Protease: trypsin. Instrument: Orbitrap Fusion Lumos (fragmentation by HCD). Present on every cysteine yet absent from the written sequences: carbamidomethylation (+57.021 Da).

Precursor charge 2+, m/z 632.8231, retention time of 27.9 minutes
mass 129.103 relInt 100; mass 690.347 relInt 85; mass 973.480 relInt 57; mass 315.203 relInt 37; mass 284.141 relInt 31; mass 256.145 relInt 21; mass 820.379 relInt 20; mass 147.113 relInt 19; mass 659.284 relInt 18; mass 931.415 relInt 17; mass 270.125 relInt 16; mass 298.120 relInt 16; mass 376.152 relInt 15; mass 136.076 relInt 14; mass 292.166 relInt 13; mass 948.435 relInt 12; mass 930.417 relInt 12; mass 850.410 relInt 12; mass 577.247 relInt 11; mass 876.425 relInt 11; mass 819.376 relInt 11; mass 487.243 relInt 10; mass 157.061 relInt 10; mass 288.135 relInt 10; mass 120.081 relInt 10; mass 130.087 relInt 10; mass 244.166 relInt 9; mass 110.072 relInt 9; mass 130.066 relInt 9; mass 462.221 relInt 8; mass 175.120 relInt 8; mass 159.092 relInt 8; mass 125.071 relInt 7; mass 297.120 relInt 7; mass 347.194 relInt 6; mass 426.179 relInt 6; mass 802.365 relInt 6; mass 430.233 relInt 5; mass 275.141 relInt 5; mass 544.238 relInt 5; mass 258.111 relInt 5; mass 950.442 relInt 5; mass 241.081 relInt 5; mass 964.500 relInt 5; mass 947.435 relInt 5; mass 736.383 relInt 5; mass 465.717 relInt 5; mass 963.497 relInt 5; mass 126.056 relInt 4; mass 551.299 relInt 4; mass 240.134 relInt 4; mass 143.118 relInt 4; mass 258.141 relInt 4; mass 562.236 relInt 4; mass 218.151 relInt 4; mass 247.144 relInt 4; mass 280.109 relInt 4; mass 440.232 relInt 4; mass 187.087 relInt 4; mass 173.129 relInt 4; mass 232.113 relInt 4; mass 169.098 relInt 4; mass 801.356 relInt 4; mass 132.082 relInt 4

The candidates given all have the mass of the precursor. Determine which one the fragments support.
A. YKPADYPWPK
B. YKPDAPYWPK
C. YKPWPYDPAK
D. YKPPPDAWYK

Candidate C: YKPWPYDPAK. Matched b and y fragment ions: 7 for A, 7 for B, 10 for C and 6 for D.

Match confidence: 99%
Fragment annotation: 129.10 (y1-H2O), 130.09 (y1-NH3), 136.08 (imm. Y), 147.11 (y1), 159.09 (imm. W), 218.15 (y2), 275.14 (b2-NH3), 292.17 (b2), 315.20 (y3), 376.15 (int(PYD)), 430.23 (y4), 487.24 (y8 2+), 544.24 (int(PYDPA)), 659.28 (int(PWPYD)), 690.35 (y6), 876.43 (y7), 950.44 (b7), 973.48 (y8)
Probable co-eluting peptide: EWQELDDAEK [z=2] - 347.19 (y3), 462.22 (y4), 577.25 (y5), 819.38 (y7), 947.44 (y8)